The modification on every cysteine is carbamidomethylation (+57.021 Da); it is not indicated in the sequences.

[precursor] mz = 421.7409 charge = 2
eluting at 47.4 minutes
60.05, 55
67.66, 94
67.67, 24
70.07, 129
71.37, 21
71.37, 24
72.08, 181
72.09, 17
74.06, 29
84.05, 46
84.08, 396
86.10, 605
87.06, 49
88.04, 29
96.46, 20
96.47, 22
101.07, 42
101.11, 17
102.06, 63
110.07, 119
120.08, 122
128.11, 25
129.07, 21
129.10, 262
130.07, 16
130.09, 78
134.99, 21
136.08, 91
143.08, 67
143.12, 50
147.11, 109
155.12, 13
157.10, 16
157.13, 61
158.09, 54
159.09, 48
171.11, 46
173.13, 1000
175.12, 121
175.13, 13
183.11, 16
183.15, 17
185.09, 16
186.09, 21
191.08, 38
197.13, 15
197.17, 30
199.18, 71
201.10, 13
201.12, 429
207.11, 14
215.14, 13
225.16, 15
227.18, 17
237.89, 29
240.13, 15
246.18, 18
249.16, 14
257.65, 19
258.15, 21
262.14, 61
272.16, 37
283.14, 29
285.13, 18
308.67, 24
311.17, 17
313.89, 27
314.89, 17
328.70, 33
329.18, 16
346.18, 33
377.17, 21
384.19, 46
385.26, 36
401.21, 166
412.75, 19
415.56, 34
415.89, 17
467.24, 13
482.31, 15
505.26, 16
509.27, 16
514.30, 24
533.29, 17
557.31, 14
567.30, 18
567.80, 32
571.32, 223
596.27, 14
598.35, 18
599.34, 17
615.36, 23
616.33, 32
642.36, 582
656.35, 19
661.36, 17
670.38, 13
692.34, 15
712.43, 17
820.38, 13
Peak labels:
175.12  y1
401.21  y3
514.30  y4
257.65  y4^2
571.32  y5
642.36  y6
201.12  b2
272.16  b3
329.18  b4
158.09  y1-NH3
384.19  y3-NH3
183.11  b2-H2O
311.17  b4-H2O
60.05  a1
173.13  a2
101.07  int AG-CO
129.07  int AG
143.12  int GL-CO
171.11  int GL
70.07  imm(P)
84.05  imm(E-H2O)
86.10  imm(L/I)
102.06  imm(E)
Ranking:
- SLAGLPER (prob. 95%)
Modifications: none | Chemical formula: C36H63N11O12 | Calculated mass: 841.4658 Da | Precursor error: +1.8 ppm | Source protein: Mrps-30 (WBGene00096947, A0A2A6B821) | Protein positions: 352-359 | Neutral mass: 841.467 Da | Residues the ladder does not order: S1-L2, P6-E7

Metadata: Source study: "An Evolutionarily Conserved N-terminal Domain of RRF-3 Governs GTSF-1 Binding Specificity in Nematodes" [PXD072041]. Organisms in this study: Caenorhabditis briggsae and Pristionchus pacificus. Sample details: material: whole animals (gravid adults); genotype: wild type; treatment: IgG control (rabbit IgG); time: adult; extract: immunoprecipitation. The peptides come from proteins digested with trypsin. Precursors were fragmented using HCD; instrument: Q Exactive Plus.